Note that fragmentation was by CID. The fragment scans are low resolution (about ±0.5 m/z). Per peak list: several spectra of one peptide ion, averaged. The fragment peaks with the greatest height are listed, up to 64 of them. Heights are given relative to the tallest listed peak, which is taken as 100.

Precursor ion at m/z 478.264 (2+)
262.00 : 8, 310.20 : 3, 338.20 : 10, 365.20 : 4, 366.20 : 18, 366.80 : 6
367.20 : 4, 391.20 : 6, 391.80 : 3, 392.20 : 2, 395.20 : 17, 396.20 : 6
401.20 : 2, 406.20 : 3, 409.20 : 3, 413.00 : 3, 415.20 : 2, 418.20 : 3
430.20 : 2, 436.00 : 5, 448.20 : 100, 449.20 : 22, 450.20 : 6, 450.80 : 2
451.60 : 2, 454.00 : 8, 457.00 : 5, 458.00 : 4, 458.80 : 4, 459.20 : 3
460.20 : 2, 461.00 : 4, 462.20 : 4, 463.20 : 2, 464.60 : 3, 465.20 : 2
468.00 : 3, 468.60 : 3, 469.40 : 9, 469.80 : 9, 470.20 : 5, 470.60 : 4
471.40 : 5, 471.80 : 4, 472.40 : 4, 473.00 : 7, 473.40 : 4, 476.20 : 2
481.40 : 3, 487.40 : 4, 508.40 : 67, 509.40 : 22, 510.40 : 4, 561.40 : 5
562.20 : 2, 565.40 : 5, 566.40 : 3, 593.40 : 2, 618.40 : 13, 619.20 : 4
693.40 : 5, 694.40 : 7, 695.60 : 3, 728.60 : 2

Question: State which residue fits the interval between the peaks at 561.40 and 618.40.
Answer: Spacing 57.00 -> glycine (G), residue mass 57.02.

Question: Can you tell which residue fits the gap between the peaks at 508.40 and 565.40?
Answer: Measured gap 57.00 versus residue mass 57.02: a match to glycine (G).

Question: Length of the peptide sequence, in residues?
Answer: A total of 9 residues.

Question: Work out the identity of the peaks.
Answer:
262.00: y2
391.20: y3
448.20: y4
561.40: y5
618.40: y6
366.20: y7 2+
338.20: b3
395.20: b4
508.40: b5
565.40: b6
694.40: b7
430.20: y4-H2O
310.20: a3
469.40: precursor-H2O 2+
396.20: b4 M+1
449.20: y4 M+1
509.40: b5 M+1
695.60: b7 M+1

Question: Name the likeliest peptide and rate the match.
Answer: {"E(pyro)LLGLGESR": "almost certain"}

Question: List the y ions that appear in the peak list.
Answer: y2, y3, y4, y5, y6 and y7.